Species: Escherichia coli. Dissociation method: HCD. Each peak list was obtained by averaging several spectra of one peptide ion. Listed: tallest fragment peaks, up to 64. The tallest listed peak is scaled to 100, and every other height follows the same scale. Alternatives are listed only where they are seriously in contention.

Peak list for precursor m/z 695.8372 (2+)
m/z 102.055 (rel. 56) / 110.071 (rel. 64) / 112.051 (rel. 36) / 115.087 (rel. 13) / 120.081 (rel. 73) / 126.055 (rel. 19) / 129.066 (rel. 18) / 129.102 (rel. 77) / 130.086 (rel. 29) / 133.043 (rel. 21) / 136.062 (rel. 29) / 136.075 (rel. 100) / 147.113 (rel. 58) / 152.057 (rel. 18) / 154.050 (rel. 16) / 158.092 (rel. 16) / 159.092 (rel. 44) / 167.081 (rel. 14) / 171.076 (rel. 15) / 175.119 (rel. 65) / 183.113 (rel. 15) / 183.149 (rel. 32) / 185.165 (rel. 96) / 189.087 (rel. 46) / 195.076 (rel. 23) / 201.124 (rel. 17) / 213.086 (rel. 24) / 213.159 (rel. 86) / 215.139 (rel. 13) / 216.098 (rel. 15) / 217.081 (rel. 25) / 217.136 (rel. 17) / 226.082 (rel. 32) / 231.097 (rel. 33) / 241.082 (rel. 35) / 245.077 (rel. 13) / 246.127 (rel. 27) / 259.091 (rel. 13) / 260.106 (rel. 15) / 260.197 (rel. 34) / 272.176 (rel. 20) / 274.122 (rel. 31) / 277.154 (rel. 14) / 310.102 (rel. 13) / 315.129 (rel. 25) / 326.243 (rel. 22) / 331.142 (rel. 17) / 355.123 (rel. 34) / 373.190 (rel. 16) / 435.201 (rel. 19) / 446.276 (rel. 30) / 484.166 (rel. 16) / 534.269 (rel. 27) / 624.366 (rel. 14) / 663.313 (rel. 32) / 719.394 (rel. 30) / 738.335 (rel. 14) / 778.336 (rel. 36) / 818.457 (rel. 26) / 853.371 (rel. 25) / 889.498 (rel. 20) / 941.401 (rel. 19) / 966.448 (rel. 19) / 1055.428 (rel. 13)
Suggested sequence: EENEAVC[Carbamidomethyl]LWLK - almost certain
Chemical formula: C61H95N15O20S; Monoisotopic mass: 1389.6599 Da; Matched intensity: 32%; Protein match: Ribosomal RNA small subunit methyltransferase F (rsmF, P76273); Location: 252-262; Residues whose order the peaks leave open: N3-E4, C7-L8
Annotation:
mz,ion
102.06,a1
129.10,y1-18
130.09,y1-17
133.04,imm. C(cam)
147.11,y1
159.09,imm. W
231.10,a2
241.08,b2-18
259.09,b2
260.20,y2
315.13,int(NEA)
331.14,int(AVC[Carbamidomethyl])
355.12,b3-18
373.19,int(VC[Carbamidomethyl]L)
446.28,y3
484.17,b4-18
719.39,y5
818.46,y6
889.50,y7